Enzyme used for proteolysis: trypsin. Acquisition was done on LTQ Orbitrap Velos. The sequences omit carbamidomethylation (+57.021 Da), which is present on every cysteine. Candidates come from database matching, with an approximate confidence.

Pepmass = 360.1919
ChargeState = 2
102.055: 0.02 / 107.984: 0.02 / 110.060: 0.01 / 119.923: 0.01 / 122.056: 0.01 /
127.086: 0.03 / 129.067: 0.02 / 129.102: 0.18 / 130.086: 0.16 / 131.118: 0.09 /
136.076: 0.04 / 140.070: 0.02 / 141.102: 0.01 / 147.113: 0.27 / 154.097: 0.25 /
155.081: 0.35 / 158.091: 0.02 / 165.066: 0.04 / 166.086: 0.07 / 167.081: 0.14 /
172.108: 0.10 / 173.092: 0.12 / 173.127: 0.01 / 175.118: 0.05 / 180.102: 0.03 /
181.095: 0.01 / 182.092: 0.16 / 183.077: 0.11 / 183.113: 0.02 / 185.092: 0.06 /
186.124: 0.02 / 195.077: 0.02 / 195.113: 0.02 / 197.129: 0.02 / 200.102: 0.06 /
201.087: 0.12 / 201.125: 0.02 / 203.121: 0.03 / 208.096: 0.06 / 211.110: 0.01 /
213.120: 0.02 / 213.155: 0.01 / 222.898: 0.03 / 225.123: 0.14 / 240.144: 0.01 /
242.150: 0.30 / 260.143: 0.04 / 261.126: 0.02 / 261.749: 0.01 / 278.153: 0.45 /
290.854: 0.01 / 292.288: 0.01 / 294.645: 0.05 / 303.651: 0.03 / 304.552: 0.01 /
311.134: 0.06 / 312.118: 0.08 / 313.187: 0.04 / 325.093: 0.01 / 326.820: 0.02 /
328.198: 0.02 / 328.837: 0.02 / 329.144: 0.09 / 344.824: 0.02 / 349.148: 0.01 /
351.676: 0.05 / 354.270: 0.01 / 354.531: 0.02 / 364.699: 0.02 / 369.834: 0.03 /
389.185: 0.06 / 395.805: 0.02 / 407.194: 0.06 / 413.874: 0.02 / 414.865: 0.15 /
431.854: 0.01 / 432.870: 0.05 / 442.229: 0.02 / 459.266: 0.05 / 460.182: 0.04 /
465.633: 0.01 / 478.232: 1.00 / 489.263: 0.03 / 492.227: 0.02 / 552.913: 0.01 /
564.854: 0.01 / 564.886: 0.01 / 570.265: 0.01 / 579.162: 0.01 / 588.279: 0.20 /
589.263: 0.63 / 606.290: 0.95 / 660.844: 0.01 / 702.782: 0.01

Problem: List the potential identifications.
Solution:
- AAVAEMK, probability 85%

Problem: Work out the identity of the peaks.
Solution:
478.232  y4
278.153  y2
242.150  b3
147.113  y1
129.102  y1-H2O
130.086  y1-NH3
389.185  y3-H2O
407.194  y3
351.676  parent-NH3 2+
260.143  y2-H2O
313.187  b4
102.055  immonium E
442.229  b5
261.126  y2-NH3